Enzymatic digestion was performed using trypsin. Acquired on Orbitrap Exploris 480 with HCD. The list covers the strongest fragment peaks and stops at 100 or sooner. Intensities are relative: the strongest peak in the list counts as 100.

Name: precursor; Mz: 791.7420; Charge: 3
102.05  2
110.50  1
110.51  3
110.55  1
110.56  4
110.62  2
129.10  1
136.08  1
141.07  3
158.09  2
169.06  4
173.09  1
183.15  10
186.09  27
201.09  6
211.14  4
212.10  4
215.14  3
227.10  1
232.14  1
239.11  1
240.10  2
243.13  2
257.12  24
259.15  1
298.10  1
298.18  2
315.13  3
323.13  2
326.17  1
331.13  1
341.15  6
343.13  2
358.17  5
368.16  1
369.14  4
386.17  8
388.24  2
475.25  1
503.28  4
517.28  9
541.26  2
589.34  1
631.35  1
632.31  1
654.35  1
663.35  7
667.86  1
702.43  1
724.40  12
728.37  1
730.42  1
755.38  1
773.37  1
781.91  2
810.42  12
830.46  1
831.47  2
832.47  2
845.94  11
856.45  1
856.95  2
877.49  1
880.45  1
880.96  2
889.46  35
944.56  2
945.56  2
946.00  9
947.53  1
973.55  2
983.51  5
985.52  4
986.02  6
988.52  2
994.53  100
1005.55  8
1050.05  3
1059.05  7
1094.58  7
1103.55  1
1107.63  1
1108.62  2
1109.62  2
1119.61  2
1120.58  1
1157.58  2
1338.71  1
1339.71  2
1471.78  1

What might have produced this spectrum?
ANAEPISAGDLTLDFILDERGR (99%)

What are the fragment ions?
{"994.53": "y_18^2", "889.46": "y_16^2", "186.09": "b_2", "257.12": "b_3", "810.42": "y_14^2", "724.40": "y_12^2", "845.94": "y_15^2", "183.15": "internal PI-28", "517.28": "y_4", "946.00": "y_17^2", "386.17": "b_4", "1005.55": "y_8", "1094.58": "y_20^2", "1059.05": "y_19^2", "986.02": "y_18-17^2", "201.09": "internal AE", "358.17": "a_4", "369.14": "b_4-17", "503.28": "y_8^2", "169.06": "b_2-17", "985.52": "y_18-18^2", "211.14": "internal PI", "315.13": "internal NAE", "1050.05": "y_19-18^2", "215.14": "internal LT", "541.26": "internal PISAGD", "781.91": "y_13^2", "298.18": "internal PIS", "240.10": "b_3-17", "158.09": "a_2", "988.52": "y_8-17", "880.96": "y_16-18^2+i", "388.24": "y_3", "102.05": "immonium E", "667.86": "y_11^2", "1103.55": "y_9-17", "880.45": "y_16-18^2", "728.37": "y_6-17", "368.16": "b_4-18", "259.15": "y_4^2", "632.31": "y_5", "227.10": "internal EP", "232.14": "y_2", "173.09": "internal AE-28", "1120.58": "y_9", "239.11": "b_3-18"}
Likely co-fragmented peptide: TGDGVETLKNKLLEFVNTGALR (3+, m/z 792.44): b_4 331.13, y_6 631.35, y_7 730.42, b_8 773.37, y_8 877.49